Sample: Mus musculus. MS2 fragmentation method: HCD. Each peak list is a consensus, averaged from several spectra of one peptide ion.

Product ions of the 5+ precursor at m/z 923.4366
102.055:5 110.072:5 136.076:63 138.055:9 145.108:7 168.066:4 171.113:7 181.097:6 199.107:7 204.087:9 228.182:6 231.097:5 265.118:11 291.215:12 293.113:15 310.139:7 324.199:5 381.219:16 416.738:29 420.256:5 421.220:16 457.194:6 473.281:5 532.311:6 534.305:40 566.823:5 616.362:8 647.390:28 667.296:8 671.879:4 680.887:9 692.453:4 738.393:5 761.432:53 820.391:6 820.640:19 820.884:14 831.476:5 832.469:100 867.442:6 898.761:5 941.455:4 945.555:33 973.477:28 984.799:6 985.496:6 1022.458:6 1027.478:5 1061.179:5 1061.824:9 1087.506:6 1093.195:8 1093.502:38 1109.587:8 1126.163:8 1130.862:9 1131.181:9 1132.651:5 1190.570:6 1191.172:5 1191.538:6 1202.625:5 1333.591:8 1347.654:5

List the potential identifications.
[+144.1021]-FEIINAIYEPTEEEC[+57.0215]EWK[+144.1021]PDEEDEVS[+79.9663]EELK[+144.1021]EK[+144.1021]
Posterior probability: 99%

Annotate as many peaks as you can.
{"immonium E": 102.06, "immonium Y": 136.08, "intact tag": 145.11, "internal-PT-CO": 171.11, "internal-PT-H2O": 181.10, "internal-PT": 199.11, "internal-TE": 231.10, "internal-YE-CO": 265.12, "y_1": 291.22, "internal-YE": 293.11, "y_2": 420.26, "b_2": 421.22, "internal-EPTE": 457.19, "y_6(2+)": 532.31, "b_3": 534.31, "y_7-H3PO4(2+)": 566.82, "y_8-H3PO4(2+)": 616.36, "b_4": 647.39, "y_9-H3PO4(2+)": 680.89, "y_3": 692.45, "y_10-H3PO4(2+)": 738.39, "b_5": 761.43, "b_6": 832.47, "y_12-H3PO4(2+)": 867.44, "b_7": 945.56, "y_14-H3PO4(2+)": 973.48, "y_14(2+)": 1022.46, "y_15-H3PO4(2+)": 1109.59, "y_23(3+)": 1126.16, "y_7-H3PO4": 1132.65, "y_16-H3PO4(2+)": 1202.63}

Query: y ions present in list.
y1, y2, y3, y6, y14 and y23.

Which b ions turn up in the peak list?
b2, b3, b4, b5, b6 and b7.